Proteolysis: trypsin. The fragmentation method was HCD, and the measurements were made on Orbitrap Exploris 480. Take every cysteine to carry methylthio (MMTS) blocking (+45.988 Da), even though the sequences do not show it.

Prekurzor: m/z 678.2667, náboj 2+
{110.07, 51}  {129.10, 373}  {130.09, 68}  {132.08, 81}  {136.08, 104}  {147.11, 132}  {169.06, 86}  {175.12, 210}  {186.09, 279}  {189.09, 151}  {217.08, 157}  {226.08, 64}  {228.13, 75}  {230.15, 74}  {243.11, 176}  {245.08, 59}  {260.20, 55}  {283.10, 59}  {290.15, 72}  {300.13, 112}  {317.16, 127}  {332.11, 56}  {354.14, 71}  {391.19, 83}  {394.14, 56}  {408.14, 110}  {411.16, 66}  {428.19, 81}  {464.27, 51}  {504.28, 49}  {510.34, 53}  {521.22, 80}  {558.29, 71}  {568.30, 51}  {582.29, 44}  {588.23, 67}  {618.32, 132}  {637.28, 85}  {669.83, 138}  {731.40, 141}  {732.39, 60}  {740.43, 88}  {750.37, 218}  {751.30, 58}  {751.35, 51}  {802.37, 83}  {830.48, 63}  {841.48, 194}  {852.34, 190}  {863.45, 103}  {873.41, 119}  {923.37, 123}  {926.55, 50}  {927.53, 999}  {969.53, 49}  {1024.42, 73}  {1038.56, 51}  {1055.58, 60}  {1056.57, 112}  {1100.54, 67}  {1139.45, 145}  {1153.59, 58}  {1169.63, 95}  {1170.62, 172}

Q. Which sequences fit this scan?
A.
* SEDTATYYCTR	99%

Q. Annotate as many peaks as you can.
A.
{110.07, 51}[?]  {129.10, 373}[?]  {130.09, 68}[?]  {132.08, 81}[?]  {136.08, 104}[immonium Y]  {147.11, 132}[?]  {169.06, 86}[?]  {175.12, 210}[y1+]  {186.09, 279}[?]  {189.09, 151}[a2+]  {217.08, 157}[b2+]  {226.08, 64}[?]  {228.13, 75}[?]  {230.15, 74}[?]  {243.11, 176}[?]  {245.08, 59}[?]  {260.20, 55}[?]  {283.10, 59}[?]  {290.15, 72}[?]  {300.13, 112}[?]  {317.16, 127}[?]  {332.11, 56}[b3+]  {354.14, 71}[?]  {391.19, 83}[?]  {394.14, 56}[?]  {408.14, 110}[y3-NH3+]  {411.16, 66}[?]  {428.19, 81}[?]  {464.27, 51}[?]  {504.28, 49}[?]  {510.34, 53}[?]  {521.22, 80}[?]  {558.29, 71}[?]  {568.30, 51}[?]  {582.29, 44}[?]  {588.23, 67}[y4+]  {618.32, 132}[?]  {637.28, 85}[?]  {669.83, 138}[?]  {731.40, 141}[?]  {732.39, 60}[?]  {740.43, 88}[?]  {750.37, 218}[?]  {751.30, 58}[?]  {751.35, 51}[?]  {802.37, 83}[?]  {830.48, 63}[?]  {841.48, 194}[?]  {852.34, 190}[y6+]  {863.45, 103}[?]  {873.41, 119}[?]  {923.37, 123}[y7+]  {926.55, 50}[?]  {927.53, 999}[?]  {969.53, 49}[?]  {1024.42, 73}[y8+]  {1038.56, 51}[?]  {1055.58, 60}[?]  {1056.57, 112}[?]  {1100.54, 67}[?]  {1139.45, 145}[y9+]  {1153.59, 58}[?]  {1169.63, 95}[?]  {1170.62, 172}[?]

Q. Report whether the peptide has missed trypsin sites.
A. None were missed.

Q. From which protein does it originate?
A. Ig-like domain-containing protein (A0ABK0LH71), residues 88 to 98; number of other genes with the same peptide: 4.

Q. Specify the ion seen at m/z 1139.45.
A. At m/z 1139.45: y9+, corresponding to the last 9 residues (DTATYYCTR), charge 1+.

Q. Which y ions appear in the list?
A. y1, y4, y6, y7, y8 and y9.